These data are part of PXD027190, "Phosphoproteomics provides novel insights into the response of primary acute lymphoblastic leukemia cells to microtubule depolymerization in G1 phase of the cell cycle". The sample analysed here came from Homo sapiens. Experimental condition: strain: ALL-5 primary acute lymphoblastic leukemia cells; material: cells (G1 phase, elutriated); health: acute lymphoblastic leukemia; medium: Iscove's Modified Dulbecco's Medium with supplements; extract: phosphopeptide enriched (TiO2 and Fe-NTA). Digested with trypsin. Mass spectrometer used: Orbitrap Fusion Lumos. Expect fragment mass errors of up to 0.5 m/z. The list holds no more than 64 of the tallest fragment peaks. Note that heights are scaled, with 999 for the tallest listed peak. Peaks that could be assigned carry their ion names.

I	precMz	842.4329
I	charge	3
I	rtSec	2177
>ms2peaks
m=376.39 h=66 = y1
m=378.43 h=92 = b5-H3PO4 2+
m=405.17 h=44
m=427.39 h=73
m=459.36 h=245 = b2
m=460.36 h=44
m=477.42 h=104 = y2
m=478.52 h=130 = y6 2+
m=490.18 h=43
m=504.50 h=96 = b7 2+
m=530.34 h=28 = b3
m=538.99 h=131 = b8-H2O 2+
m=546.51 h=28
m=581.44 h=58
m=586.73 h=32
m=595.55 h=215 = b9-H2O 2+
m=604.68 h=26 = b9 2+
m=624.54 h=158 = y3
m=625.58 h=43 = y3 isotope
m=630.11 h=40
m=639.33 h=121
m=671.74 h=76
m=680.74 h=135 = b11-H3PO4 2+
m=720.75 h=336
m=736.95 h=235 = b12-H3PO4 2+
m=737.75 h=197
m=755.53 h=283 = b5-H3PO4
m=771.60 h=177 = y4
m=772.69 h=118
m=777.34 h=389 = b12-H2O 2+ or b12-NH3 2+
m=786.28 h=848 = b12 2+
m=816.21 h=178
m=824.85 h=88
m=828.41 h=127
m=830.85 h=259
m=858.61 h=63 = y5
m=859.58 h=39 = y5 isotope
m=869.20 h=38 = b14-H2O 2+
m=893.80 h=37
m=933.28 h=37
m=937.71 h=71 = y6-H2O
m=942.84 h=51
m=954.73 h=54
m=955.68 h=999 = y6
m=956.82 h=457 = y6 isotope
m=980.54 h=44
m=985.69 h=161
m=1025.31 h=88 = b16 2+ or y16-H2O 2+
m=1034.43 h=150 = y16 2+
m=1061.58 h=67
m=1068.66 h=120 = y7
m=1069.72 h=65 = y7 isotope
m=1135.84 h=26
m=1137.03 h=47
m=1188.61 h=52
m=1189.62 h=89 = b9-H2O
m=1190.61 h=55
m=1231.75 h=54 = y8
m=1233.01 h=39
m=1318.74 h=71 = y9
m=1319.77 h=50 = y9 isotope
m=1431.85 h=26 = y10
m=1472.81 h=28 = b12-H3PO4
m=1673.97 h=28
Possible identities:
* [+229.1629]-NDARS[+79.9663]PGSISYLPSFFTK[+229.1629], 0.98
Modified residues: a TMT 6/10/11-plex tag on the N-terminus, phosphorylation on S5 and a TMT 6/10/11-plex tag on K18; Elemental formula: C106[13C]8H176N25[15N]2O35P; Monoisotopic mass: 2524.2769 Da; Protein: Nuclear receptor corepressor 1 (NCOR1, O75376); Residues: 2180-2197